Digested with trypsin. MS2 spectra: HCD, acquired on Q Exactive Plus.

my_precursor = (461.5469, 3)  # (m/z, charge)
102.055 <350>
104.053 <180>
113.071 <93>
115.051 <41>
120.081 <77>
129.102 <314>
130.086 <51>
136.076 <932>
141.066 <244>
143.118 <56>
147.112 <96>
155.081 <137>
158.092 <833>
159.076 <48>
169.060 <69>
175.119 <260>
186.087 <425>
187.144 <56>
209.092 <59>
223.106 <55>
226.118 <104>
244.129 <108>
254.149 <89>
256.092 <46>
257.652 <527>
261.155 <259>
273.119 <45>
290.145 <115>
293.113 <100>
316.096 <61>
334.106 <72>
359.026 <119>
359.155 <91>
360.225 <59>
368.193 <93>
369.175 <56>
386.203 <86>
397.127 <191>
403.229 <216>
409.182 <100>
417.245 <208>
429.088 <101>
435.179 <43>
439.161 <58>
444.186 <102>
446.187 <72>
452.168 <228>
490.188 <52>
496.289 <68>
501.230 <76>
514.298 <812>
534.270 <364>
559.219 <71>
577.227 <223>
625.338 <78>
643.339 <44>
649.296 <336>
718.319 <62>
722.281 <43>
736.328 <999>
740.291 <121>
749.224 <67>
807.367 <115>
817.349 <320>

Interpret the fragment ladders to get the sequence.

The precursor, m/z 461.5469 with charge state 3+, has neutral mass 1381.619 Da.

We read the y series from the C-terminus, starting from water plus a proton (19.018):
y1 147.112: +128.094 = K
y2 261.155: +114.043 = N
y3 360.225: +99.070 = V
y4 417.245: +57.020 = G
y5 514.298: +97.053 = P
y6 643.339: +129.041 = E
MH+ minus the last y ion: 739.29 = a stretch of undetermined residues

b series, read from the N-terminus, starting from a proton (1.007):
b2 244.129: +243.122 = tentatively D + K, or R + S, order unknown
b3 359.155: +115.026 = D
b4 446.187: +87.032 = S
b5 577.227: +131.040 = M
b6 740.291: +163.064 = Y

The steps fix [gap 243.122]DSMYEPGVNK, where a mass stands for residues that they leave open.

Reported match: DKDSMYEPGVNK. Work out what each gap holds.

The gap of 243.122 is DK, calculated 243.122.
Calculated mass 1381.618 Da; observed 1381.619 Da.

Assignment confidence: 99%
Fragment annotation:
* 102.055 = imm E
* 104.053 = imm M
* 129.102 = y1-H2O
* 130.086 = y1-NH3
* 136.076 = imm Y
* 147.112 = y1
* 226.118 = b2-H2O
* 244.129 = b2
* 254.149 = internal PGV
* 257.652 = y5^2
* 261.155 = y2
* 316.096 = internal DSM-H2O
* 334.106 = internal DSM
* 359.155 = b3
* 360.225 = y3
* 368.193 = internal PGVN
* 417.245 = y4
* 446.187 = b4
* 514.298 = y5
* 559.219 = b5-H2O
* 577.227 = b5
* 643.339 = y6
* 722.281 = b6-H2O
* 740.291 = b6
Probable co-eluting peptide: NASDMLDR, charge 2, m/z 461.21; its peaks: y1 175.119, b2 186.087, b3 273.119, y2 290.145, y3 403.229, y4 534.270, y5 649.296, y6 736.328, y7 807.367